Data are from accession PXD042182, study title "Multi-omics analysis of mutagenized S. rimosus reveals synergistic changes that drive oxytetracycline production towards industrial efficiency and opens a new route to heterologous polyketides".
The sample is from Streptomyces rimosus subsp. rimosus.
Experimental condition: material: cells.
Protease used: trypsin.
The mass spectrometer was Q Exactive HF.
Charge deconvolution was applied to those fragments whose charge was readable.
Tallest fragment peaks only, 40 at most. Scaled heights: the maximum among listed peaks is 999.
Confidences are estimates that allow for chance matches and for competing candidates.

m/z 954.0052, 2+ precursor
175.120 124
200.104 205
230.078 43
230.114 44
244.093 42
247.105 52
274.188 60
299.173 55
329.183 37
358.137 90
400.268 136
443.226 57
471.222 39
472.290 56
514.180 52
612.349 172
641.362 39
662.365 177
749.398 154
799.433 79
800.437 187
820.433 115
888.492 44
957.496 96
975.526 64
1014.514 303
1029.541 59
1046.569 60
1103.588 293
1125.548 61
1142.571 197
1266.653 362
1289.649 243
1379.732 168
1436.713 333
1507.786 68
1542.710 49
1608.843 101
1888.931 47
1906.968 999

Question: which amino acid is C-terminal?
Arginine, i.e. R.

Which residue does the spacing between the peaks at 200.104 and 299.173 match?
Taking the difference yields 99.069, in agreement with valine (V), residue mass 99.068.

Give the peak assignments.
175.120 (y1), 400.268 (y3), 612.349 (y5), 888.492 (y7), 975.526 (y8), 1046.569 (y9), 1103.588 (y10), 1266.653 (y11), 1379.732 (y12), 1507.786 (y13), 1608.843 (y14), 200.104 (b2), 299.173 (b3), 641.362 (b6), 1029.541 (y9-17), 329.183 (int. QVT)

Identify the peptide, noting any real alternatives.
AQVTQLYGASYLPDKPR, probability 0.99

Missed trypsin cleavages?
None were missed.